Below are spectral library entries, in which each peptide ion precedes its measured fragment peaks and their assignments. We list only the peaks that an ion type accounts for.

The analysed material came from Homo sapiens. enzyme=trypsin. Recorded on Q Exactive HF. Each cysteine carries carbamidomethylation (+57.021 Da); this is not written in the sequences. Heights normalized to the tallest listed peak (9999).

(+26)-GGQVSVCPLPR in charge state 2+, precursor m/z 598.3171
- mz=84.045 int=1648 (b(1))
- mz=86.097 int=8659 (immonium L/I)
- mz=101.071 int=2545 (immonium Q)
- mz=113.071 int=1068 (a(2))
- mz=133.043 int=1406 (immonium C(cam))
- mz=141.066 int=1700 (b(2))
- mz=158.093 int=1960 (y(1)-NH3)
- mz=175.119 int=3795 (y(1))
- mz=187.109 int=759 (internal VS)
- mz=241.129 int=1696 (a(3))
- mz=269.124 int=9999 (b(3))
- mz=272.171 int=2167 (y(2))
- mz=340.198 int=717 (a(4))
- mz=368.194 int=1396 (b(4))
- mz=437.213 int=1963 (b(5)-H2O)
- mz=482.307 int=2471 (y(4))
- mz=642.334 int=2917 (y(5))
- mz=741.406 int=2442 (y(6))
- mz=828.439 int=6803 (y(7))
- mz=927.499 int=2699 (y(8))
Confidence: probable

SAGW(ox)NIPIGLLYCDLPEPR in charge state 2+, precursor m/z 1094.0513
- mz=159.077 int=149 (b(2))
- mz=175.120 int=211 (y(1))
- mz=200.139 int=376 (internal NI-CO)
- mz=216.099 int=204 (b(3))
- mz=228.133 int=339 (internal NI)
- mz=260.102 int=629 (internal GW(ox))
- mz=268.166 int=154 (internal PIG)
- mz=272.171 int=1542 (y(2))
- mz=317.124 int=248 (internal W(ox)N)
- mz=331.141 int=200 (internal AGW(ox))
- mz=374.145 int=617 (internal GW(ox)N)
- mz=381.251 int=191 (internal IPIG)
- mz=400.160 int=295 (b(4)-H2O)
- mz=418.172 int=615 (b(4))
- mz=494.331 int=193 (internal PIGLL)
- mz=498.265 int=1026 (y(4))
- mz=514.203 int=628 (b(5)-H2O)
- mz=515.187 int=647 (b(5)-NH3)
- mz=532.215 int=1072 (b(5))
- mz=611.351 int=1843 (y(5))
- mz=617.303 int=480 (a(6))
- mz=627.287 int=831 (b(6)-H2O)
- mz=628.277 int=1032 (b(6)-NH3)
- mz=645.298 int=1456 (b(6))
- mz=726.377 int=145 (y(6))
- mz=886.408 int=496 (y(7))
- mz=1049.470 int=863 (y(8))
- mz=1162.552 int=861 (y(9))
- mz=1275.636 int=213 (y(10))
- mz=1276.643 int=240 (y(10) 13C)
- mz=1332.660 int=1576 (y(11))
- mz=1445.739 int=328 (y(12))
- mz=1525.779 int=223 (y(13)-NH3)
- mz=1542.798 int=9999 (y(13))
- mz=1655.876 int=451 (y(14))
Confidence: probable